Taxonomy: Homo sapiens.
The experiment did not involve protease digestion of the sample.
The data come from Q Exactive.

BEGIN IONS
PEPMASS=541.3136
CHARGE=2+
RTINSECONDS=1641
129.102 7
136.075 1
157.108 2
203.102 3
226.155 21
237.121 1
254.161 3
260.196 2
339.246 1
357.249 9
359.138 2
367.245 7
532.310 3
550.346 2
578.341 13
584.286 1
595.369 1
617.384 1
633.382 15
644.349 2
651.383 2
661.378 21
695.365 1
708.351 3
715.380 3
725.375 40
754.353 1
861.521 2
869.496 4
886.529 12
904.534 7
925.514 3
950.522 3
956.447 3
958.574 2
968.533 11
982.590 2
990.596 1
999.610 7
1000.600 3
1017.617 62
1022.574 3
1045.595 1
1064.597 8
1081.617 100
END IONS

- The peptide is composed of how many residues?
  A total of 9 residues.

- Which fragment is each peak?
  m/z 260.20: y2 +KL
m/z 357.25: y3 +P
m/z 715.38: y6 +PNM[Oxidation]
m/z 925.51: y8 +PL
m/z 254.16: b2 +RP
m/z 367.25: b3 +L
m/z 578.34: b5 +PN
m/z 725.38: b6 +M[Oxidation]
m/z 950.52: b8 +PK
m/z 651.38: y6-CH4SO
m/z 861.52: y8-CH4SO
m/z 661.38: b6-CH4SO
m/z 708.35: b6-NH3
m/z 886.53: b8-CH4SO
m/z 339.25: a3
m/z 550.35: a5
m/z 532.31: precursor-H2O(2+)
m/z 1081.62: precursor
m/z 359.14: internal-PNM[Oxidation]
m/z 584.29: internal-PNM[Oxidation]PK

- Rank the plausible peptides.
  RPLPNM[Oxidation]PKL
Match confidence: confident

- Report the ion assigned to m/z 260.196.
  Peak at m/z 260.196, assigned y2: the last 2 residues (KL), charge 1+.

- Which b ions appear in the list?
  b2, b3, b5, b6 and b8.

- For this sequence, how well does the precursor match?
  With a calculated m/z of 541.3130, the error comes to +1.2 ppm.

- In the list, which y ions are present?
  y2, y3, y6 and y8.